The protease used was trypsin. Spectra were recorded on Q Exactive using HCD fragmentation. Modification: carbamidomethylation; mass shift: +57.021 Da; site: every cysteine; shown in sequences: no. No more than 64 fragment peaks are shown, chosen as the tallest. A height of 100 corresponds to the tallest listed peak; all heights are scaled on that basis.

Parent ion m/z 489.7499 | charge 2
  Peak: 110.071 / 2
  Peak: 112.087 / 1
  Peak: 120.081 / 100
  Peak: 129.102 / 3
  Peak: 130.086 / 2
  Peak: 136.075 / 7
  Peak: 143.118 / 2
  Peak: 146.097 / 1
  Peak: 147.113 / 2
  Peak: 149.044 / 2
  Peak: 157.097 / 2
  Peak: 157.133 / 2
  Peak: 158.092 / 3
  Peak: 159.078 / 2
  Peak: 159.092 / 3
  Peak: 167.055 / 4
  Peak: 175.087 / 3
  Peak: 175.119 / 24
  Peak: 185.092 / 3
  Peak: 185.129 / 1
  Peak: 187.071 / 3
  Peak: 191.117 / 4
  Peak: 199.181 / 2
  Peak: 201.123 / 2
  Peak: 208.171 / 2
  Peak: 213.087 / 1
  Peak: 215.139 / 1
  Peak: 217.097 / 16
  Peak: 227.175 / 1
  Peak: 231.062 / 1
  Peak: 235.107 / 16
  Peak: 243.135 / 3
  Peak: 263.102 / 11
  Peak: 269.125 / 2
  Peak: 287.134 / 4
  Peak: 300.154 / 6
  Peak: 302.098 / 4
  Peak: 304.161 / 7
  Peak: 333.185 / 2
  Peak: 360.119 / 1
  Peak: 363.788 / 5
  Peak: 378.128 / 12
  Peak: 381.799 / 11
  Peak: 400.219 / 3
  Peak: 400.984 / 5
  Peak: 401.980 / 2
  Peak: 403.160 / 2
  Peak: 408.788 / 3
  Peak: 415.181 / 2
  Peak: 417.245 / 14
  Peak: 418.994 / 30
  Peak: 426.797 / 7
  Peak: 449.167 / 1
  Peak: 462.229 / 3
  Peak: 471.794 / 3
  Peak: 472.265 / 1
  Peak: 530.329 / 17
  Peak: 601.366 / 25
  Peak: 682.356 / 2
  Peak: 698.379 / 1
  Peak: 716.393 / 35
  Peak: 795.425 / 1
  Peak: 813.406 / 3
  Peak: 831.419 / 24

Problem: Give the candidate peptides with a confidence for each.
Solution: FDDALIER, probability 99%

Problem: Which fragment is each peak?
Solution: 112.087 = immonium R-NH3, 120.081 = immonium F, 157.133 = internal AL-CO, 158.092 = y1-NH3, 159.078 = internal DA-CO, 175.119 = y1, 185.129 = internal AL, 187.071 = internal DA, 199.181 = internal LI-CO, 215.139 = internal IE-CO, 227.175 = internal LI, 231.062 = internal DD, 235.107 = a2, 243.135 = internal IE, 263.102 = b2, 287.134 = y2-NH3, 300.154 = internal DAL, 302.098 = internal DDA, 304.161 = y2, 360.119 = b3-H2O, 378.128 = b3, 400.219 = y3-NH3, 415.181 = internal DDAL, 417.245 = y3, 449.167 = b4, 530.329 = y4, 601.366 = y5, 698.379 = y6-H2O, 716.393 = y6, 813.406 = y7-H2O, 831.419 = y7